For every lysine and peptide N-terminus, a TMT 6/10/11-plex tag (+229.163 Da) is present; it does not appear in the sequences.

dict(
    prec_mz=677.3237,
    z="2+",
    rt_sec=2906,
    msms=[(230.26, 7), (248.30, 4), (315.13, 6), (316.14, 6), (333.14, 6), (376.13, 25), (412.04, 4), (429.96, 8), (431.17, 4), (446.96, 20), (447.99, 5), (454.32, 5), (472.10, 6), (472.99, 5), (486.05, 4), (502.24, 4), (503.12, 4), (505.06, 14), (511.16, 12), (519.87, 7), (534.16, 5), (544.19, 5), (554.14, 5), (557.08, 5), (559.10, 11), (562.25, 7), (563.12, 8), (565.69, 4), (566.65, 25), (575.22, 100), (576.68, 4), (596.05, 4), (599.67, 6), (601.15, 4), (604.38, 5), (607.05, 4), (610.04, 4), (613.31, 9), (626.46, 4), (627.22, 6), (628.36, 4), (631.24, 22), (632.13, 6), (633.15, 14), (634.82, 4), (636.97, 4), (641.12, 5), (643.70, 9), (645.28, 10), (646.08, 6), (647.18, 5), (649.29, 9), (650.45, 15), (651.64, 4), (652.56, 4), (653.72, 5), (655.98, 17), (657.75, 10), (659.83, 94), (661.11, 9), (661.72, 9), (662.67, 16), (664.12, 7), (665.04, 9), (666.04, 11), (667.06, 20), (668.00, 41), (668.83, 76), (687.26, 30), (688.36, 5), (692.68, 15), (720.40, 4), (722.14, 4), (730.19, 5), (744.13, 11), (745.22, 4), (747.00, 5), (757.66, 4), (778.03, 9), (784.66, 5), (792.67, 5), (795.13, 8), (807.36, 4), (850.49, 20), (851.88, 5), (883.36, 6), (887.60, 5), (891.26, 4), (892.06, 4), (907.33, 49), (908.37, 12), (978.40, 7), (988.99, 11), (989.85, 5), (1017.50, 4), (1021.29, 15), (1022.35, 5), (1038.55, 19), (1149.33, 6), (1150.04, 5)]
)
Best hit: NQSQGYNQW
Chance of being right: 99%
Other candidates: none
Mods: only the fixed ones | Molecular formula: C56[13C]4H85N16[15N]O19 | Calculated monoisotopic mass: 1352.6312 Da | Mass error: +1.2 ppm | Explained intensity: 24% | Bond coverage: 7 of 8 | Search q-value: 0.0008 | Protein: Heterogeneous nuclear ribonucleoprotein U (HNRNPU, Q00839) | Measured neutral mass: 1352.633 Da | Cleavage: one end was not made by the enzyme | Order not fixed by the main ion series: N1-Q2
Peak assignments: y2 333.14 | y3-NH3 429.96 | y3 446.96 | y3 iso1 447.99 | b2 472.10 | b3 559.10 | y4 610.04 | y5 667.06 | prec-H2O++ 668.00 | b4 687.26 | b4 iso1 688.36 | b5 744.13 | b5 iso1 745.22 | y6 795.13 | b6 907.33 | b6 iso1 908.37 | b7 1021.29 | b7 iso1 1022.35 | b8 1149.33

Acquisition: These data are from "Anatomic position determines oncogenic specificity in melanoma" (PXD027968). The specimen is from Homo sapiens. Sample conditions: strain: WM3918; material: melanoma cells; genotype: CRKL overexpression; extract: anti-V5 immunoprecipitation; multiplexed groups: V5-tagged CRKL bait (6 replicates) and untagged CRKL control (5 replicates). Protein cleavage by trypsin. Spectra were recorded on Orbitrap Fusion Lumos using CID fragmentation. Fragment masses are of low resolution, good to about 0.5 m/z.